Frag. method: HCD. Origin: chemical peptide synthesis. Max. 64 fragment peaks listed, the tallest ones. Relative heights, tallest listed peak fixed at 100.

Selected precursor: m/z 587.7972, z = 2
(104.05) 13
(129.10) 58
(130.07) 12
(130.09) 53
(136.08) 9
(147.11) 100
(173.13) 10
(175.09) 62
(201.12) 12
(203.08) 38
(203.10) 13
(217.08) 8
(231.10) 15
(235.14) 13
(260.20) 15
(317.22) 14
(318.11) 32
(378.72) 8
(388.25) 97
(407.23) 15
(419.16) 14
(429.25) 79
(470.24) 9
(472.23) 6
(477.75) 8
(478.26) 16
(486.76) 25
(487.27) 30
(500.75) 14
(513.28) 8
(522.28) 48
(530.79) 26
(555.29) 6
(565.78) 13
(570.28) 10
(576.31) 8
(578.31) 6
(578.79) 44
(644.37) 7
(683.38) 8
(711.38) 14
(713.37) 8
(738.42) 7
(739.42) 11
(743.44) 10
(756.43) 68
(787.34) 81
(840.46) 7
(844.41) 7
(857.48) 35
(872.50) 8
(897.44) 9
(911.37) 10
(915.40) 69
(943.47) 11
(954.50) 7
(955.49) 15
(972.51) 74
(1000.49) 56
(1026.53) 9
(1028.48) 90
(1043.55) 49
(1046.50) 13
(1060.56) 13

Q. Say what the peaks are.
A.
104.05 Imm-M
129.10 y1-H2O
130.09 y1-NH3
147.11 y1
175.09 a2
203.08 b2
217.08 int. DT
260.20 y2
317.22 y3
318.11 b3
378.72 y7(2+)
388.25 y4
419.16 b4
429.25 y8(2+)
470.24 int. DTPR
477.75 y9-H2O(2+)
486.76 y9(2+)
513.28 y10-H2O(2+)
522.28 y10(2+)
578.79 precursor-H2O(2+)
738.42 y7-H2O
739.42 y7-NH3
756.43 y7
787.34 b7
840.46 y8-NH3
857.48 y8
915.40 b9
954.50 y9-H2O
955.49 y9-NH3
972.51 y9
1000.49 a10
1026.53 y10-NH3
1028.48 b10
1043.55 y10

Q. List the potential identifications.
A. MADTPRDAGLK (prob. 99%)

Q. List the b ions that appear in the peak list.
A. b2, b3, b4, b7, b9 and b10.

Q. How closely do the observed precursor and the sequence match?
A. Compared with the calculated m/z (587.7979), the error amounts to -1.2 ppm.

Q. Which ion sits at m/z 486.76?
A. m/z 486.76 = y9(2+); the last 9 residues (DTPRDAGLK), charge 2+.

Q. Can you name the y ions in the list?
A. y1, y2, y3, y4, y7, y8, y9 and y10.